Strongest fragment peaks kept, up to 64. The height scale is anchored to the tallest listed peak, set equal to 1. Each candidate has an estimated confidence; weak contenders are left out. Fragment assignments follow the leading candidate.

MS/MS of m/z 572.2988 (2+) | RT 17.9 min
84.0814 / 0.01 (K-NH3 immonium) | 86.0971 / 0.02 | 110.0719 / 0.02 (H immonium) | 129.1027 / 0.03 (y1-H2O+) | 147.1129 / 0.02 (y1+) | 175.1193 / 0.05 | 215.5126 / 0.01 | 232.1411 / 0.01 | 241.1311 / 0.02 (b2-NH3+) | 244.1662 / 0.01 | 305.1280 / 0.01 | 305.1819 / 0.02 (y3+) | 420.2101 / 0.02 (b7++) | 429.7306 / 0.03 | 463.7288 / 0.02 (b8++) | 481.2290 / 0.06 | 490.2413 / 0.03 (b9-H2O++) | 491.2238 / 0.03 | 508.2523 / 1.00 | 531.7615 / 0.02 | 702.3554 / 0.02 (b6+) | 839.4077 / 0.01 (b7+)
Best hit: TREFPAHSAK (strong)
Mods: none
Formula: C50H78N16O15
Monoisotopic mass: 1142.5833 Da
Precursor mass error: -0.2 ppm
Explained intensity: 14%
Protein's organism: Mus musculus
Order taken from the database: T1-A6

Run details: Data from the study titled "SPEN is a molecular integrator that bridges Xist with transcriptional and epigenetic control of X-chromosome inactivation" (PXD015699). The sample analysed here came from Mus musculus. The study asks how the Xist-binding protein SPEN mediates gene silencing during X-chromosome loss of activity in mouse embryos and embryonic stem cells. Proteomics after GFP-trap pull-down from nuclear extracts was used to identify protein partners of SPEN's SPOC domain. Sample conditions: material: nuclear extract; extract: GFP-trap immunoprecipitate. Digest: trypsin. Measured on Q Exactive HF-X (HCD).